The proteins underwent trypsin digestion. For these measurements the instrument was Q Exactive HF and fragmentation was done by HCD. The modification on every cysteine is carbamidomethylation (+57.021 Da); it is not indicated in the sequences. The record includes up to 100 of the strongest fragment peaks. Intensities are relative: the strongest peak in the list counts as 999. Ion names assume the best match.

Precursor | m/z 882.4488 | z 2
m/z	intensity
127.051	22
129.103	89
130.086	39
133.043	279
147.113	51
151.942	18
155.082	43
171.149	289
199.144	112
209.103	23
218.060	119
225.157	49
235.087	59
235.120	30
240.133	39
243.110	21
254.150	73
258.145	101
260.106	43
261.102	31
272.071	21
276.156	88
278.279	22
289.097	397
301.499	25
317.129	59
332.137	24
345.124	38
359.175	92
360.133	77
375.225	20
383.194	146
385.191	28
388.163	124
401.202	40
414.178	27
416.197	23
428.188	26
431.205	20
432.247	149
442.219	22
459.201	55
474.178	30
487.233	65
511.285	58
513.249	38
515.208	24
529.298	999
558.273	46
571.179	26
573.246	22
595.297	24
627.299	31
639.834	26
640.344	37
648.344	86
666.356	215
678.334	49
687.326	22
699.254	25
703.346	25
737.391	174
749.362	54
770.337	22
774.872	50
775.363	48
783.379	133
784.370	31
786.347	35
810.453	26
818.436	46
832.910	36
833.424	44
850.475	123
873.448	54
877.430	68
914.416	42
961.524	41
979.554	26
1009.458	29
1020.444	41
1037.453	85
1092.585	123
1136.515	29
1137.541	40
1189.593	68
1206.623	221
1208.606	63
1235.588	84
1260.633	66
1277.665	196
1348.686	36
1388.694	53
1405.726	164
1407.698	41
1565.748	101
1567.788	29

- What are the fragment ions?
  m/z 129.103: y1-H2O
m/z 130.086: y1-NH3
m/z 133.043: immonium C(cam)
m/z 147.113: y1
m/z 155.082: int(PG)
m/z 171.149: a2
m/z 199.144: b2
m/z 209.103: int(AH)
m/z 218.060: int(CG)
m/z 235.120: int(HP)
m/z 243.110: int(NQ)
m/z 254.150: int(PGV)
m/z 258.145: y2-H2O
m/z 260.106: int(VC)
m/z 276.156: y2
m/z 289.097: int(CGA)
m/z 317.129: int(VCG)
m/z 359.175: b3
m/z 360.133: int(CGAA)
m/z 375.225: y3
m/z 383.194: int(PGVE)
m/z 388.163: int(VCGA)
m/z 416.197: b4
m/z 428.188: int(ANNQ)
m/z 432.247: y4
m/z 487.233: b5
m/z 511.285: y5-H2O
m/z 529.298: y5
m/z 558.273: b6
m/z 595.297: y11-NH3++
m/z 648.344: y6-H2O
m/z 666.356: y6
m/z 737.391: y7
m/z 774.872: y15-NH3++
m/z 783.379: y15++
m/z 786.347: b8
m/z 832.910: y16++
m/z 850.475: y8
m/z 873.448: precursor-H2O++
m/z 914.416: b9
m/z 961.524: y9-NH3
m/z 1092.585: y10
m/z 1189.593: y11-NH3
m/z 1206.623: y11
m/z 1235.588: b12
m/z 1260.633: y12-NH3
m/z 1277.665: y12
m/z 1348.686: y13
m/z 1388.694: y14-NH3
m/z 1405.726: y14
m/z 1565.748: y15

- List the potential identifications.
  {"VVCGAANNQLAHPGVEK": "secure"}

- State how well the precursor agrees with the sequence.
  The mass error is +2.6 ppm, as the calculated m/z is 882.4465.